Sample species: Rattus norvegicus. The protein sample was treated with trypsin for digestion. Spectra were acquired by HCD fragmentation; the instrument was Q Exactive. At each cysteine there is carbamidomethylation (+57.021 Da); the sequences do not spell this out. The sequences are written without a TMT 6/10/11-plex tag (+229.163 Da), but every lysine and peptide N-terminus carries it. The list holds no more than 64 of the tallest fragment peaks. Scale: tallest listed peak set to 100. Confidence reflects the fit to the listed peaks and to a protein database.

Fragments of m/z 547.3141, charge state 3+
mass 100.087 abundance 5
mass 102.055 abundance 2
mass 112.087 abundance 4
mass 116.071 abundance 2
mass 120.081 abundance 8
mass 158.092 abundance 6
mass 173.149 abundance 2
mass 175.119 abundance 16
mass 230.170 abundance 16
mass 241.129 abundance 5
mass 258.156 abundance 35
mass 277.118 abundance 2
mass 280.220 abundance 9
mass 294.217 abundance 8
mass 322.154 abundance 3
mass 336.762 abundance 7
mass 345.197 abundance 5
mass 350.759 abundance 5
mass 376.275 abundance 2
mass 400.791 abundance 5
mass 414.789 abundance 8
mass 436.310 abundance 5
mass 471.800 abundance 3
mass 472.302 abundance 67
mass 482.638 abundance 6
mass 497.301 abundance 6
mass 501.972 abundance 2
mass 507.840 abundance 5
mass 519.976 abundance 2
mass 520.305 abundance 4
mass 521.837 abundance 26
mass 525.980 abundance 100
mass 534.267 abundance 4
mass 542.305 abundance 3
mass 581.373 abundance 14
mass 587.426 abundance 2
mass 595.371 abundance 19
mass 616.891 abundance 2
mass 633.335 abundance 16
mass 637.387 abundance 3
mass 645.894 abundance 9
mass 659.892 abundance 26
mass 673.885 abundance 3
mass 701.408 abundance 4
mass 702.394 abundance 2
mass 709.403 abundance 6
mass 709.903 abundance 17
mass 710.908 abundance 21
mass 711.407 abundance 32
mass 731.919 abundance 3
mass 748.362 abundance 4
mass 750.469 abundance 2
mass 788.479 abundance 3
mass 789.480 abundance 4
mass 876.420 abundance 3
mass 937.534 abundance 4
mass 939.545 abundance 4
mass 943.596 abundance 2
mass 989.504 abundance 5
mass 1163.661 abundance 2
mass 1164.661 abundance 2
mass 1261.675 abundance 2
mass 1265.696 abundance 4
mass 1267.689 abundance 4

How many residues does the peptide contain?
Peptide length = 9 residues.

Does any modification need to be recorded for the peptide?
Yes. Modification entry: oxidation on M8.

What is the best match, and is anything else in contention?
KLQDVFEM[Oxidation]R
Estimated confidence: very high
Alternatives: none

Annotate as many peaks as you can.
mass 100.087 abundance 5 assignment ?
mass 102.055 abundance 2 assignment imm. E
mass 112.087 abundance 4 assignment imm. R-NH3
mass 116.071 abundance 2 assignment ?
mass 120.081 abundance 8 assignment imm. F
mass 158.092 abundance 6 assignment y1-NH3+
mass 173.149 abundance 2 assignment ?
mass 175.119 abundance 16 assignment y1+
mass 230.170 abundance 16 assignment cleaved tag
mass 241.129 abundance 5 assignment ?
mass 258.156 abundance 35 assignment y2-CH4SO+
mass 277.118 abundance 2 assignment ?
mass 280.220 abundance 9 assignment ?
mass 294.217 abundance 8 assignment b1++
mass 322.154 abundance 3 assignment y2+
mass 336.762 abundance 7 assignment ?
mass 345.197 abundance 5 assignment ?
mass 350.759 abundance 5 assignment b2++
mass 376.275 abundance 2 assignment ?
mass 400.791 abundance 5 assignment ?
mass 414.789 abundance 8 assignment b3++
mass 436.310 abundance 5 assignment ?
mass 471.800 abundance 3 assignment ?
mass 472.302 abundance 67 assignment b4++
mass 482.638 abundance 6 assignment ?
mass 497.301 abundance 6 assignment ?
mass 501.972 abundance 2 assignment ?
mass 507.840 abundance 5 assignment ?
mass 519.976 abundance 2 assignment ?
mass 520.305 abundance 4 assignment ?
mass 521.837 abundance 26 assignment b5++
mass 525.980 abundance 100 assignment precursor-CH4SO+++
mass 534.267 abundance 4 assignment y4-CH4SO+
mass 542.305 abundance 3 assignment ?
mass 581.373 abundance 14 assignment ?
mass 587.426 abundance 2 assignment b1+
mass 595.371 abundance 19 assignment b6++
mass 616.891 abundance 2 assignment ?
mass 633.335 abundance 16 assignment y5-CH4SO+
mass 637.387 abundance 3 assignment ?
mass 645.894 abundance 9 assignment ?
mass 659.892 abundance 26 assignment b7++
mass 673.885 abundance 3 assignment ?
mass 701.408 abundance 4 assignment ?
mass 702.394 abundance 2 assignment ?
mass 709.403 abundance 6 assignment ?
mass 709.903 abundance 17 assignment ?
mass 710.908 abundance 21 assignment ?
mass 711.407 abundance 32 assignment ?
mass 731.919 abundance 3 assignment ?
mass 748.362 abundance 4 assignment y6-CH4SO+
mass 750.469 abundance 2 assignment ?
mass 788.479 abundance 3 assignment ?
mass 789.480 abundance 4 assignment ?
mass 876.420 abundance 3 assignment y7-CH4SO+
mass 937.534 abundance 4 assignment ?
mass 939.545 abundance 4 assignment ?
mass 943.596 abundance 2 assignment b4+
mass 989.504 abundance 5 assignment y8-CH4SO+
mass 1163.661 abundance 2 assignment ?
mass 1164.661 abundance 2 assignment ?
mass 1261.675 abundance 2 assignment ?
mass 1265.696 abundance 4 assignment ?
mass 1267.689 abundance 4 assignment ?

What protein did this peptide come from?
Bromodomain containing 4 (Brd4, D3ZGX8), residues 695 to 703 (not unique: other genes encoding it, 1).